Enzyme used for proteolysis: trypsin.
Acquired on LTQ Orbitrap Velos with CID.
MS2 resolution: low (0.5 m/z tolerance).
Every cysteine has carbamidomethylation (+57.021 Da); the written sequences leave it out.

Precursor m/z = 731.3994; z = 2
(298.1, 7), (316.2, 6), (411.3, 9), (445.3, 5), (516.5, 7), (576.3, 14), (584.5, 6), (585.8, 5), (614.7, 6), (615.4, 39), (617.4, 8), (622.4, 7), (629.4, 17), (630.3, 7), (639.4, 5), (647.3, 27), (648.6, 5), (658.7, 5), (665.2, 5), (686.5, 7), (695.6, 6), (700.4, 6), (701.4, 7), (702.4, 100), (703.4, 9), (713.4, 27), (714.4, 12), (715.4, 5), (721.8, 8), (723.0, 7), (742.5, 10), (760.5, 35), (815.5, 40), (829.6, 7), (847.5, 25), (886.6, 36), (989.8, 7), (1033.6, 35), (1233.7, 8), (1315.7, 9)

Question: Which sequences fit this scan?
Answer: DLSLFALSPEELK [0.99]

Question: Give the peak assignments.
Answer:
m/z 298.1: b3-H2O
m/z 316.2: b3
m/z 411.3: b4-H2O
m/z 576.3: b5
m/z 615.4: y5
m/z 617.4: y11^2
m/z 629.4: b6-H2O
m/z 630.3: b6-H2O M+1
m/z 647.3: b6
m/z 702.4: y6
m/z 703.4: y6 M+1
m/z 742.5: b7-H2O
m/z 760.5: b7
m/z 815.5: y7
m/z 829.6: b8-H2O
m/z 847.5: b8
m/z 886.6: y8
m/z 1033.6: y9
m/z 1233.7: y11
m/z 1315.7: b12

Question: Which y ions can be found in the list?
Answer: y5, y6, y7, y8, y9 and y11.

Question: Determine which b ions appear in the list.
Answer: b3, b5, b6, b7, b8 and b12.

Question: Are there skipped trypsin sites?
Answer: Count: 0.